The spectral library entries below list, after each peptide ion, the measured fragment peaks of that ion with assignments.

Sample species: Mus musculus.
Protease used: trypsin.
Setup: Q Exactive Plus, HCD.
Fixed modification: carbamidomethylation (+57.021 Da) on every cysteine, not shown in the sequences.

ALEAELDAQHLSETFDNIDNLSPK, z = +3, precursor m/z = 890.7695
1729.837[124] (y_15)
1592.785[212] (y_14)
1513.729[55]
1479.689[420] (y_13)
1408.668[58]
1392.687[61] (y_12)
1263.625[146] (y_11)
1244.567[87]
1243.588[146] (y_22++)
1235.080[56] (y_22-NH3++)
1205.556[55] (b_22-NH3++)
1179.077[109] (y_21++)
1162.570[199] (y_10)
1154.580[289]
1144.533[129]
1143.553[150] (y_20++)
1079.532[167]
1023.494[145]
1022.492[116] (y_18++)
1015.501[346] (y_9)
1007.476[59]
974.430[120]
905.452[156]
900.478[362] (y_8)
894.413[172]
878.426[111]
876.401[118]
873.514[178]
865.408[58] (y_15++)
808.403[119]
786.435[178] (y_7)
762.345[113]
737.368[59]
716.445[59]
695.328[63] (b_13-H2O++)
678.349[118]
673.349[368] (y_6)
603.358[97]
565.272[153]
558.320[242] (y_5)
537.277[56]
514.254[171] (b_5)
513.278[222]
490.280[61]
452.187[57] (int. DAQH)
446.222[218]
425.201[122]
385.208[182] (b_4)
343.159[128] (int. DNI)
331.197[580] (y_3)
330.127[97] (int. EAE)
314.171[479] (b_3)
300.119[58]
291.128[104]
283.139[65]
244.165[676] (y_2)
243.133[170] (int. LE)
226.154[104] (y_2-H2O)
215.138[150] (int. LE-CO)
201.086[203] (int. EA)
190.082[142]
185.128[1000] (b_2)
183.149[66]
183.076[123] (int. EA-H2O)
Confidence: 99%